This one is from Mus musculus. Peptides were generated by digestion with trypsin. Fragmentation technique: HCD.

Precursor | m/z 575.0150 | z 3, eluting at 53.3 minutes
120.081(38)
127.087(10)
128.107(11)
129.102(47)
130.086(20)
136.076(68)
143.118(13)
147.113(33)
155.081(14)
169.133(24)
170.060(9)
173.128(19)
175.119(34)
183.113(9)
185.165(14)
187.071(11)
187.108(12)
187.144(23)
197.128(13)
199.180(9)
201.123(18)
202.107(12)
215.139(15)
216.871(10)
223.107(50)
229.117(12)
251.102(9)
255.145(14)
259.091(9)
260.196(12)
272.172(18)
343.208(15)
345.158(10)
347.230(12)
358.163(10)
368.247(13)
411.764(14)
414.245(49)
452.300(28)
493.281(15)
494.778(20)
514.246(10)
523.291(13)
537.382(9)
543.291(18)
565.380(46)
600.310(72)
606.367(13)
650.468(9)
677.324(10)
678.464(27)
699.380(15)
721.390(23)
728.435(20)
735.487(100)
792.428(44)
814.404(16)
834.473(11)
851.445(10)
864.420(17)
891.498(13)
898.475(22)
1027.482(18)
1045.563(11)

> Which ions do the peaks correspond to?
147.113 -> y1 +K, 493.281 -> y4 +AM[Oxidation]K, 606.367 -> y5 +I, 721.390 -> y6 +D, 792.428 -> y7 +A, 891.498 -> y8 +V, 494.778 -> y9^2 +P, 1045.563 -> y10 +G, 523.291 -> y10^2, 452.300 -> b4, 565.380 -> b5 +I, 678.464 -> b6 +L, 735.487 -> b7 +G, 368.247 -> b7^2, 129.102 -> y1-H2O, 130.086 -> y1-NH3, 650.468 -> a6

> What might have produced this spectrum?
RPVVILGPVADIAM[Oxidation]KK
Probability correct: 99%
Probable second peptide in the scan: KHPDADSLYVEEVDVGEAAPR/4 at m/z 575.03, with 175.119 -> y1, 272.172 -> y2, 343.208 -> y3, 414.245 -> y4, 543.291 -> y5, 600.310 -> y6, 699.380 -> y7, 814.404 -> y8, 864.420 -> b8, 1027.482 -> b9